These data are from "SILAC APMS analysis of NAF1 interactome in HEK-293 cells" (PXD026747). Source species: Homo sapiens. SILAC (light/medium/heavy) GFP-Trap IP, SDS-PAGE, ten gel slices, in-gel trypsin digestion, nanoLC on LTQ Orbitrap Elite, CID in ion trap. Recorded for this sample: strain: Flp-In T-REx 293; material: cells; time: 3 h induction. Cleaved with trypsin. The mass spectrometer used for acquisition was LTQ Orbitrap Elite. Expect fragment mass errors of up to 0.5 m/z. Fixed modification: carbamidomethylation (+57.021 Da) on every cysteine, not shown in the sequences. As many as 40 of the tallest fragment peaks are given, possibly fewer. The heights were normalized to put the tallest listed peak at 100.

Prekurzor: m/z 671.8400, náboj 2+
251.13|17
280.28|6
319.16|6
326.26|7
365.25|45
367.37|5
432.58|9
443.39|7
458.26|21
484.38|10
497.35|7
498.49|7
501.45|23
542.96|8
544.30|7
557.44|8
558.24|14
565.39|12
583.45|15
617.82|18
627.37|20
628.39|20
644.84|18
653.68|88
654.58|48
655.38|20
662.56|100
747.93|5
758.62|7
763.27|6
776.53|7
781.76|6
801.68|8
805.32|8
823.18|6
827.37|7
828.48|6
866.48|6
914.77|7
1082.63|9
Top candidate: DLSNNTMSLSVR[+6.0201]
Confidence in the match: more likely than not
Alternatives: nothing close
Precursor neutral mass: 1341.665 Da
Peak annotations:
251.13|17 = unassigned
280.28|6 = y2
319.16|6 = unassigned
326.26|7 = unassigned
365.25|45 = unassigned
367.37|5 = y3
432.58|9 = unassigned
443.39|7 = unassigned
458.26|21 = unassigned
484.38|10 = unassigned
497.35|7 = unassigned
498.49|7 = unassigned
501.45|23 = unassigned
542.96|8 = unassigned
544.30|7 = b5
557.44|8 = unassigned
558.24|14 = y10^2
565.39|12 = unassigned
583.45|15 = unassigned
617.82|18 = unassigned
627.37|20 = b6-H2O
628.39|20 = unassigned
644.84|18 = unassigned
653.68|88 = unassigned
654.58|48 = unassigned
655.38|20 = unassigned
662.56|100 = p-H2O^2
747.93|5 = unassigned
758.62|7 = unassigned
763.27|6 = unassigned
776.53|7 = b7
781.76|6 = unassigned
801.68|8 = unassigned
805.32|8 = unassigned
823.18|6 = unassigned
827.37|7 = unassigned
828.48|6 = unassigned
866.48|6 = unassigned
914.77|7 = unassigned
1082.63|9 = unassigned